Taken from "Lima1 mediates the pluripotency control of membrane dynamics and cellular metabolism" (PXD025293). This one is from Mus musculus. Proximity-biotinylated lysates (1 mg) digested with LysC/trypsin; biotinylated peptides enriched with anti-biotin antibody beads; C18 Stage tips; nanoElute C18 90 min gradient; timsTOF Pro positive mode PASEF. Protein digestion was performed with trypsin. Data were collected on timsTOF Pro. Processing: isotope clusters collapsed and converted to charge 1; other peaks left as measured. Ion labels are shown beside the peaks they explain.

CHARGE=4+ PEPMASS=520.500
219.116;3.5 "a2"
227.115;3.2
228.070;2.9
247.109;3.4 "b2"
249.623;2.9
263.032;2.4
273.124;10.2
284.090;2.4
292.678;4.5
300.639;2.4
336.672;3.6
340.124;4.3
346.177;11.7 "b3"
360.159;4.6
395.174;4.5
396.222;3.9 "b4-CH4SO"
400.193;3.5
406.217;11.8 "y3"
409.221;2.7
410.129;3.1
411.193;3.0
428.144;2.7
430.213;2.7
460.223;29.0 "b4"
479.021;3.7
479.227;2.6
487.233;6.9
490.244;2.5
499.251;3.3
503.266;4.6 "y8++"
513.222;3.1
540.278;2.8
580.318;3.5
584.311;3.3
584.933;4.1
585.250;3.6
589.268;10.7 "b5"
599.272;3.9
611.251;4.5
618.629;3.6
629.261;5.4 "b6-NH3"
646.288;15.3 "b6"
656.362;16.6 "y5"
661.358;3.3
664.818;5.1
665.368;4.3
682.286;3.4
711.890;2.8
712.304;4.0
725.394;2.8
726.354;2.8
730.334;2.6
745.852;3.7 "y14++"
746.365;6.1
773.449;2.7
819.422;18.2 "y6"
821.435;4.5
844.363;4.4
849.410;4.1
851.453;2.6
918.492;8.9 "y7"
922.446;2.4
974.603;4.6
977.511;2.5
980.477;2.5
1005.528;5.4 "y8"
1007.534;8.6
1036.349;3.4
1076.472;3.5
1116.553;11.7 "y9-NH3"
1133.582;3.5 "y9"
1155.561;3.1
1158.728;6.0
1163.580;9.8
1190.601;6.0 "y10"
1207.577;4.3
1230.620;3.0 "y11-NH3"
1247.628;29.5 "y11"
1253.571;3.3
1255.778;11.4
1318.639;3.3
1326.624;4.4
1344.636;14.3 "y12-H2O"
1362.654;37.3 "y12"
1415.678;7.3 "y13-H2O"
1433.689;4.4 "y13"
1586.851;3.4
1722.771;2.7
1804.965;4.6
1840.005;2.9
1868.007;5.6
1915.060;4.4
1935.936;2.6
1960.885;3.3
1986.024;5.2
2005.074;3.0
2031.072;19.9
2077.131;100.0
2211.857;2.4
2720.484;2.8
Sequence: M[+15.9949]VVNEGADGGQSVYHIHLH (0.99)
Modified residues: oxidation on M1; Elemental formula: C89H135N27O29S; Intensity explained: 40%; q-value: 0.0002; Protein: Adenosine 5'-monophosphoramidase HINT1 (Hint1, P70349); Residues: 96-114; Taxon: Mus musculus